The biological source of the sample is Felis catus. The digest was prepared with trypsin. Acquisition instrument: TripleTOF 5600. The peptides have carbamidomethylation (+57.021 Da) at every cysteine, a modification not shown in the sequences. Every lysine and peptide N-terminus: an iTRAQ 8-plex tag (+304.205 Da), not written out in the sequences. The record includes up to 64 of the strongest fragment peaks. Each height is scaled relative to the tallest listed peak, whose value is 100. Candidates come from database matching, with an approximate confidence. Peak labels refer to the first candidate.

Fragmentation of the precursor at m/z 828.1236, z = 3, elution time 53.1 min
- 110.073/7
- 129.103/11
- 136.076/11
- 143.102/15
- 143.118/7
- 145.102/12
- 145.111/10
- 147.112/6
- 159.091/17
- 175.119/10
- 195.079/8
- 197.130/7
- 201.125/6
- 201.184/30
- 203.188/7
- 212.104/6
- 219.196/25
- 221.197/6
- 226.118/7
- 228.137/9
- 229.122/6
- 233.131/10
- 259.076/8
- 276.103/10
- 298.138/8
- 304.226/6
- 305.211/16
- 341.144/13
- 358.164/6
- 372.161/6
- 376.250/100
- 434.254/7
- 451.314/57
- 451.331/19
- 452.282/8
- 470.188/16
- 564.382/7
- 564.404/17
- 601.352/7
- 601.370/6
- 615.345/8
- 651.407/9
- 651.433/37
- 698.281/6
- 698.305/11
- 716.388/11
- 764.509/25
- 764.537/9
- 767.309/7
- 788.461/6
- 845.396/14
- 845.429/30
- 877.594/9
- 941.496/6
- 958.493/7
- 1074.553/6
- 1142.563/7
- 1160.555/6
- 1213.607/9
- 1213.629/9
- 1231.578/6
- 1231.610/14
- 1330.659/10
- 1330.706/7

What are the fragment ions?
b1 (376.250), y1 (451.314), y3 (651.433), b5 (845.429), y4 (764.509), y2 (564.404), int. PQDE (470.188), intact tag (305.211), b9 (1231.610), int. PQD (341.144), b4 (716.388), int. QM[+15.9949] (276.103), b10 (1330.659), y5 (877.594), b9-H2O (1213.607), b8-H2O (1142.563), int. PQ (226.118), b8 (1160.555), int. LS (201.125), b3 (601.370), y14(2+) (941.496)

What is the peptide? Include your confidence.
  APQDEIDSAVQM[+15.9949]LLSLK	99%